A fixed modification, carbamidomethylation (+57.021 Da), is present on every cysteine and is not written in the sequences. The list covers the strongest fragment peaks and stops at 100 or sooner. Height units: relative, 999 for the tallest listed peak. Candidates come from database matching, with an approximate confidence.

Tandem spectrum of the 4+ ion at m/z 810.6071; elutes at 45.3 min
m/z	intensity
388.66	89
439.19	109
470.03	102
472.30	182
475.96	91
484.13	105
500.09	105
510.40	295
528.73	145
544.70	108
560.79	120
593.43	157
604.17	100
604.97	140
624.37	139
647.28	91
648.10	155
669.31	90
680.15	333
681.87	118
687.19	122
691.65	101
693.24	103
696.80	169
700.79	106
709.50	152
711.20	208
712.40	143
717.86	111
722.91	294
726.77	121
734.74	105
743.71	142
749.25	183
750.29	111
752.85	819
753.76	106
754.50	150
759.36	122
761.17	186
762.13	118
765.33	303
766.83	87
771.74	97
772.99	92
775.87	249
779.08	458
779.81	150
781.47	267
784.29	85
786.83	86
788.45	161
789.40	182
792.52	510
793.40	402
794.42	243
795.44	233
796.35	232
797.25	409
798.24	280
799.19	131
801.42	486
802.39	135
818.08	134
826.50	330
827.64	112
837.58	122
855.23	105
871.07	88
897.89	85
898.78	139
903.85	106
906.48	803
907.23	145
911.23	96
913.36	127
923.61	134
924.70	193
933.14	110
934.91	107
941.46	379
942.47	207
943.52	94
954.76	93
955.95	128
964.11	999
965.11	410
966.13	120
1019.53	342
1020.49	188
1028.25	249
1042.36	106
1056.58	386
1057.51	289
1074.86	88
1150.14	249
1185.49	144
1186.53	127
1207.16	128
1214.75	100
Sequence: VPLEANSTEDEQDCFSDNTHNAHFYNGK
Assignment confidence: 0.99
Share of listed intensity explained: 30%
Cleavages seen: 12 of 27
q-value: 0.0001
Neutral mass: 3238.399 Da
Residues whose order the peaks leave open: V1-E4, S7-T8, S16-A22, H23-K28
Peak labels: y16++ at 964.11, y13++ at 752.85, y15++ at 906.48, b10 at 1056.58, b9 at 941.46, y14++ at 826.50, y6 at 765.33, b5 at 510.40, b10 isotope at 1057.51, y19++ at 1150.14, y17++ at 1028.25, b9 isotope at 942.47, b11 at 1185.49, b6 at 624.37, b11 isotope at 1186.53, b4 at 439.19, y20++ at 1214.75

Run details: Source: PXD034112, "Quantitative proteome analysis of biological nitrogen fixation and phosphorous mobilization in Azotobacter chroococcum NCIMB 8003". Sample conditions: organism: Azotobacter chroococcum; strain: NCIMB 8003; material: cells. Proteolytic enzyme: trypsin. Instrument: Orbitrap Fusion; fragmentation: CID. Fragment tolerance: 0.5 m/z.